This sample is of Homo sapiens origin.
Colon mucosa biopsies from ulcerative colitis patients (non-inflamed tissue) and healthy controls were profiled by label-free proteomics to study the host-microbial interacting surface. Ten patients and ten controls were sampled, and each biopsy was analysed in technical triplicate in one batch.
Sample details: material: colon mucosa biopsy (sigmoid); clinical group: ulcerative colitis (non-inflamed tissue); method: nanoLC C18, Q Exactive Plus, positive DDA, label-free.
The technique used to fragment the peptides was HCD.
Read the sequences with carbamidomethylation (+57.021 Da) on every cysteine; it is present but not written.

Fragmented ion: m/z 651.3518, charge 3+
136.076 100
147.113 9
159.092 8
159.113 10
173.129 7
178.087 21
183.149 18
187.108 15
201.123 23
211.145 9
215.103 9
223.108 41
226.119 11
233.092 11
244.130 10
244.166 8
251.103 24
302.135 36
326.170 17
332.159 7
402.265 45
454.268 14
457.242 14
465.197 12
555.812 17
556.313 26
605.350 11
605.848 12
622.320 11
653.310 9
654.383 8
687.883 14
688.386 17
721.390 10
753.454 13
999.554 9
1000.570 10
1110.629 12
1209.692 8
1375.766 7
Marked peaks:
| m/z | ion |
|---|---|
| 136.08 | imm(Y) |
| 223.11 | a2 |
| 233.09 | b2-H2O |
| 251.10 | b2 |
| 302.14 | int(SVD) |
| 326.17 | int(DIP) |
| 332.16 | b3-H2O |
| 454.27 | int(PLDK) |
| 457.24 | int(VNKD) |
| 465.20 | b4 |
| 622.32 | y5 |
| 654.38 | int(PLDKTV) |
| 687.88 | y12++ |
| 688.39 | y12++ isotope |
| 721.39 | y6 |
Proposed peptide: YSVDIPLDKTVVNKDVF (90%)
Mods: none | Precursor error: +1.7 ppm | Backbone bonds with an ion: 5 of 16 | From protein: Large ribosomal subunit protein eL27 (RPL27, P61353) | Position in protein: 85-101 | Species: Homo sapiens | Neutral mass: 1951.034 Da | Order taken from the database: Y1-S2, V3-D4, P6-V11, N13-F17